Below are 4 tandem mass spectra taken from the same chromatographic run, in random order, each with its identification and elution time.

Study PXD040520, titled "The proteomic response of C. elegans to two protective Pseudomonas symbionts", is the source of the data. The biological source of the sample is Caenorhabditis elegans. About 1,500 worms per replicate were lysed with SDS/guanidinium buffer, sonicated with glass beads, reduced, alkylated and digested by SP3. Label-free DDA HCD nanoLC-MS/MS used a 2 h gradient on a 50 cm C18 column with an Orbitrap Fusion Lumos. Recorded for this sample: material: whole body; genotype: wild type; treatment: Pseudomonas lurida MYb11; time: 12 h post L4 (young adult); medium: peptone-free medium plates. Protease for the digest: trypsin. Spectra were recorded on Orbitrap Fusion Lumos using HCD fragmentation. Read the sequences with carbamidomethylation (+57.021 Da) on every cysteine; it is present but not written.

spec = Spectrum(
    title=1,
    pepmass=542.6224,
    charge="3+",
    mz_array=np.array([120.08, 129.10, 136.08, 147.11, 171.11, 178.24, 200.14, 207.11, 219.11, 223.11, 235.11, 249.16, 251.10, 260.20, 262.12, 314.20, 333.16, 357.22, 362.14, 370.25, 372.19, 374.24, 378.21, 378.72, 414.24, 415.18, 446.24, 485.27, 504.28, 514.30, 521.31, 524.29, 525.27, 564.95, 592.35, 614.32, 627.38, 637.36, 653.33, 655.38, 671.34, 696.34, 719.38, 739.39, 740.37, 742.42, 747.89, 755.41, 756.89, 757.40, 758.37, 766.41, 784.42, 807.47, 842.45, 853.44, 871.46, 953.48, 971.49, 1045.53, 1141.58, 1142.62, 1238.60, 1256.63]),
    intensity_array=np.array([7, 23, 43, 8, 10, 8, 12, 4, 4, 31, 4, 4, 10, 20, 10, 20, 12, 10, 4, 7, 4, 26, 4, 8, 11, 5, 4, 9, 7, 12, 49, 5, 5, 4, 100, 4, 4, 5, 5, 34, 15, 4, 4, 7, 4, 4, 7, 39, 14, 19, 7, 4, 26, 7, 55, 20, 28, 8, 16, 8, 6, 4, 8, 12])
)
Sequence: IGAKN[+0.9840]GLESYAFNLK
P(correct): 99%
Fragment ions:
ion	m/z
y5	592.35
y7	842.45
y4	521.31
imm. Y	136.08
y6	755.41
b7	655.38
int. SY-CO	223.11
b9	871.46
y3	374.24
b8	784.42
y1-H2O	129.10
b9-H2O	853.44
y2	260.20
y14++ M+1	757.40
y8	971.49
y14++	756.89
y11	1256.63
int. AFN	333.16
int. AK	200.14
int. KN[+0.9840]GL	414.24
int. FN	262.12
b2	171.11
int. SY	251.10
y3-NH3	357.22
b5	485.27
y1	147.11
y8-H2O	953.48
y11-H2O	1238.60
b4	370.25
y14-H2O++	747.89
imm. F	120.08
y4-NH3	504.28
y10	1141.58
int. N[+0.9840]GLE	415.18
b6-H2O	524.29
b6-NH3	525.27
b7-H2O	637.36
int. YA-CO	207.11
int. YA	235.11
int. AFNL	446.24
y13-H2O++	719.38
y6++	378.21
int. GAKN[+0.9840]	372.19
b8-H2O	766.41
int. AF	219.11
RT (min): 112.5

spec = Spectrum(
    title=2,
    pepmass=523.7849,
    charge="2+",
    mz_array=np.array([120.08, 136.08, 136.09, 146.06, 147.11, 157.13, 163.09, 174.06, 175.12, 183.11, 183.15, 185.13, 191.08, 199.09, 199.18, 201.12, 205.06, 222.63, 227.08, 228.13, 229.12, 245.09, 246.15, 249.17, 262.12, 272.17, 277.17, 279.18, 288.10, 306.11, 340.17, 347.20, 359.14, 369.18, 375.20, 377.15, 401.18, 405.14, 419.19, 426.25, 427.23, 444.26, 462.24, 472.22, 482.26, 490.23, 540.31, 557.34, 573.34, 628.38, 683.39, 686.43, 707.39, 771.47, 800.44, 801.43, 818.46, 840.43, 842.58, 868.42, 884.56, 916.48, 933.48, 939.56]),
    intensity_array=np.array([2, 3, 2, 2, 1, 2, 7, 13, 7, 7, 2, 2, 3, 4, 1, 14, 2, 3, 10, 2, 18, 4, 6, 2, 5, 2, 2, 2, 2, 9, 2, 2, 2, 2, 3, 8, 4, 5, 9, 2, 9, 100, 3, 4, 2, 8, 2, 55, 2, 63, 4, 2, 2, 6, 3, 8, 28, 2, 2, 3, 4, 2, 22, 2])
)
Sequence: LDW[+3.9949]ALPTAR
P(correct): 90%
Fragment ions:
ion	m/z
y4	444.26
y6	628.38
y5	557.34
y7	818.46
y8	933.48
b2	229.12
a2	201.12
b3	419.19
int. DW[+3.9949]	306.11
y4-NH3	427.23
b4	490.23
int. DW[+3.9949]A	377.15
y1	175.12
int. W[+3.9949]A	262.12
b3-H2O	401.18
b4-H2O	472.22
y7-H2O	800.44
int. W[+3.9949]AL	375.20
a4	462.24
y4++	222.63
y4-H2O	426.25
y5-NH3	540.31
int. AL	185.13
y3	347.20
y5++	279.18
int. AL-CO	157.13
RT (min): 110.0

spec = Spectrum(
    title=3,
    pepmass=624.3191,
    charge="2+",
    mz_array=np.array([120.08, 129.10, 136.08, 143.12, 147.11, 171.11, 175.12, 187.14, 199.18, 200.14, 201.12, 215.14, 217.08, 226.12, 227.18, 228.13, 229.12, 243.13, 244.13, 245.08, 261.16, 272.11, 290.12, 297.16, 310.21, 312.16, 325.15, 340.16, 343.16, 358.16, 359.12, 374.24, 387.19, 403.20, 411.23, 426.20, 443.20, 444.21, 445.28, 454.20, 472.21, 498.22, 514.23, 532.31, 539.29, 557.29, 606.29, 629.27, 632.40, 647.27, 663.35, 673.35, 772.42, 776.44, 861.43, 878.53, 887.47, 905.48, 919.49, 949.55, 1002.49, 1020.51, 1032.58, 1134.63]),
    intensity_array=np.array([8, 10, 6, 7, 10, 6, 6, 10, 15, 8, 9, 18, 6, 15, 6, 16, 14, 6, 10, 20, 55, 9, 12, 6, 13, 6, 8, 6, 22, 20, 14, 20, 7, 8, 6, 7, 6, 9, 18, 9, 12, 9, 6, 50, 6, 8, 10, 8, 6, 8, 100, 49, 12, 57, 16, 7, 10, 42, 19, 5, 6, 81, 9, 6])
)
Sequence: GGIDEIMSAINK
P(correct): 99%
Fragment ions:
ion	m/z
y6	663.35
y9	1020.51
y7	776.44
y2	261.16
y5	532.31
y8	905.48
b4	343.16
int. DE	245.08
y3	374.24
int. IDE	358.16
int. EI-CO	215.14
y4	445.28
b3	228.13
int. ID	229.12
b5	472.21
int. MSA	290.12
y8-H2O	887.47
y1	147.11
y1-H2O	129.10
y2-NH3	244.13
a5	444.21
int. ID-CO	201.12
int. MSA-H2O	272.11
b5-H2O	454.20
int. IMSA	403.20
b4-H2O	325.15
a3	200.14
int. GI-CO	143.12
int. DE-CO	217.08
int. EI	243.13
y9-H2O	1002.49
int. GI	171.11
RT (min): 126.3

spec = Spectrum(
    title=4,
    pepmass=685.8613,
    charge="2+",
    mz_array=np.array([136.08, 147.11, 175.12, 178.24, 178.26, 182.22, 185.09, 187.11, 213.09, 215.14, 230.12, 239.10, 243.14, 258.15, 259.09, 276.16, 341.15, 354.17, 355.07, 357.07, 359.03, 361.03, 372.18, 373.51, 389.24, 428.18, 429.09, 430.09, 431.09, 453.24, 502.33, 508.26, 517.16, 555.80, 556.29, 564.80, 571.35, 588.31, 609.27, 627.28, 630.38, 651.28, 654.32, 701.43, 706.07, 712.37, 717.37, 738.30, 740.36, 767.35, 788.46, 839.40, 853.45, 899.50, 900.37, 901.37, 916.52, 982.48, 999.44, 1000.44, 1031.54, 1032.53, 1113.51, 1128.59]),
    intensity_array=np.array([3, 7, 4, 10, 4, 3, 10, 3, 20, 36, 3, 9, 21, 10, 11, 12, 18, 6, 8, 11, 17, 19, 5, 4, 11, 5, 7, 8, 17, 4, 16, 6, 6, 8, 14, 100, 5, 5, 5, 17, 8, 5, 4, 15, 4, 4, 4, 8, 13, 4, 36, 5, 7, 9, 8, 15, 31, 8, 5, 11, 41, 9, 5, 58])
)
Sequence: LEPN[+0.9840]QSAQILEK
P(correct): 99%
Fragment ions:
ion	m/z
y10++	564.80
y10	1128.59
y9	1031.54
y7	788.46
a2	215.14
y8	916.52
b2	243.14
int. PN[+0.9840]	213.09
int. PN[+0.9840]Q	341.15
int. PN[+0.9840]QSAQ	627.28
y4	502.33
y6	701.43
y10-NH3++	556.29
y2	276.16
y3	389.24
int. PN[+0.9840]-CO	185.09
y2-H2O	258.15
y8-NH3	899.50
y10-H2O++	555.80
y5	630.38
b9	982.48
y1	147.11
int. PN[+0.9840]QS	428.18
RT (min): 83.3